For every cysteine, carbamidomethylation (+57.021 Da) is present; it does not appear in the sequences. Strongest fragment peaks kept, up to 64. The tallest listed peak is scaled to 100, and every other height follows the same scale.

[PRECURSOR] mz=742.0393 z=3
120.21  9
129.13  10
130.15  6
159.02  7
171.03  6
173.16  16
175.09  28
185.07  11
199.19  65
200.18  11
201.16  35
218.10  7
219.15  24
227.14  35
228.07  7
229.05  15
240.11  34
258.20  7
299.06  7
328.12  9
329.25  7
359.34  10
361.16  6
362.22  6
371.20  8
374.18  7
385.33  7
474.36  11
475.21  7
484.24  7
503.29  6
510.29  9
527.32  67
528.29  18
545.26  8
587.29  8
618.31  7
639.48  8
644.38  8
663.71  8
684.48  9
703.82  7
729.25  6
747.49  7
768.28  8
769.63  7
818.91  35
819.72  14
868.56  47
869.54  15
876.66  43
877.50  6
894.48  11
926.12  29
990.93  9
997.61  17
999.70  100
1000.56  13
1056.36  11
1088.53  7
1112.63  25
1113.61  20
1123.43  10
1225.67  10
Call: IIFVDTEESNWTFDPVRR [firm, 99%]
Calculated monoisotopic mass: 2223.0960 Da
Share of listed intensity explained: 48%
Cleavages seen: 10 of 17
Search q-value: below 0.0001
Organism: Mycolicibacterium smegmatis
Fragment assignments: y1 +R 175.09; y4 +PVR 527.32; y10²⁺ 639.48; y11²⁺ +E 703.82; y12²⁺ +E 768.28; y13²⁺ +T 818.91; y14²⁺ +D 876.66; y15²⁺ +V 926.12; y16²⁺ +F 999.70; y17²⁺ +I 1056.36; b2 +II 227.14; b3 +F 374.18; b8²⁺ 474.36; y4-NH3 510.29; a2 199.19; imm(F) 120.21; imm(W) 159.02; y4+i 528.29

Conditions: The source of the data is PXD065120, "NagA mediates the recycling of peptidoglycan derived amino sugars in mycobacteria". Derived from Mycolicibacterium smegmatis. Peptides were produced with trypsin as the protease. MS instrument: Orbitrap Fusion. Low-resolution MS/MS; allow 0.5 m/z on fragment masses.